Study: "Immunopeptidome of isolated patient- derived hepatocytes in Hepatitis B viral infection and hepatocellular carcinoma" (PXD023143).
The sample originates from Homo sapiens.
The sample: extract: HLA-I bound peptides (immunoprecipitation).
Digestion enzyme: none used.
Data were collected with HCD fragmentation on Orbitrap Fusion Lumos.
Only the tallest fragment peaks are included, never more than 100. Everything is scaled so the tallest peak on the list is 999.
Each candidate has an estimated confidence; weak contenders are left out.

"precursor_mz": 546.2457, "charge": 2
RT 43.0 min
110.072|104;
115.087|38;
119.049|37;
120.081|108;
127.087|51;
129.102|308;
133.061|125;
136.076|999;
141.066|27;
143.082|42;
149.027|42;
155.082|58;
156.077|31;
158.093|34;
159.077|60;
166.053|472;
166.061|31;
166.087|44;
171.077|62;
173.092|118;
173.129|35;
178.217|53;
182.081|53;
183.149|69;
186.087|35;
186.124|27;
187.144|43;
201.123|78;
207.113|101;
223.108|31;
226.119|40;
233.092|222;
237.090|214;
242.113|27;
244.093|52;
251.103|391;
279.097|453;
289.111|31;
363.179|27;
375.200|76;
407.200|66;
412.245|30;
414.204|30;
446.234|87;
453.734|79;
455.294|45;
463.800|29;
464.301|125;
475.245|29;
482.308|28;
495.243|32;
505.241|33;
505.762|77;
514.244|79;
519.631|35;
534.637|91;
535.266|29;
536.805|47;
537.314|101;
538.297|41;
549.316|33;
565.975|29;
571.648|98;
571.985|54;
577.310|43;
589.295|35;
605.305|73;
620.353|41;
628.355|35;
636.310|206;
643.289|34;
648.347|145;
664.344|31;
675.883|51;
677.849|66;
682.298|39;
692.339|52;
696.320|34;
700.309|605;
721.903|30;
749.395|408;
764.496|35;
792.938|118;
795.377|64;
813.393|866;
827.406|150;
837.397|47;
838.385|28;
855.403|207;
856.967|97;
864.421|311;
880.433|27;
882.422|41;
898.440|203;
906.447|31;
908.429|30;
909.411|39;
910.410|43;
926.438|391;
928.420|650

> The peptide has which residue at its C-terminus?
Methionine, symbol M.

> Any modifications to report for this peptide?
Yep: oxidation on M9.

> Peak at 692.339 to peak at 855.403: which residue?
A difference of 163.064 is observed; it matches tyrosine (Y), residue mass 163.063.

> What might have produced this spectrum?
#1 YDLGRSYAM(ox) | 99%

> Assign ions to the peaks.
y1 = 166.053 | y2 = 237.090 | y5 = 643.289 | y6 = 700.309 | y7 = 813.393 | y7^2+ = 407.200 | y8 = 928.420 | b2 = 279.097 | b5 = 605.305 | b6 = 692.339 | b7 = 855.403 | b8 = 926.438 | y2-CH4SO = 173.092 | y6-CH4SO = 636.310 | y6-H2O = 682.298 | y7-CH4SO = 749.395 | y7-H2O = 795.377 | y7-CH4SO^2+ = 375.200 | y8-CH4SO = 864.421 | y8-H2O = 910.410 | b7-H2O = 837.397 | b8-H2O = 908.429 | b8-NH3 = 909.411 | a2 = 251.103 | a5 = 577.310 | a6 = 664.344 | a7 = 827.406 | a8 = 898.440 | precursor-CH4SO^2+ = 514.244 | Imm-Y = 136.076

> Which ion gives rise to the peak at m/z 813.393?
At m/z 813.393 the ion is y7, which denotes the last 7 residues (LGRSYAM), charge 1+.

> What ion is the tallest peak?
It is Imm-Y at m/z 136.076: the immonium ion of tyrosine.

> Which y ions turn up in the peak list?
y1, y2, y5, y6, y7 and y8.

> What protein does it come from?
E3 ubiquitin-protein ligase UHRF1 (UHRF1, Q96T88), residues 764 to 772.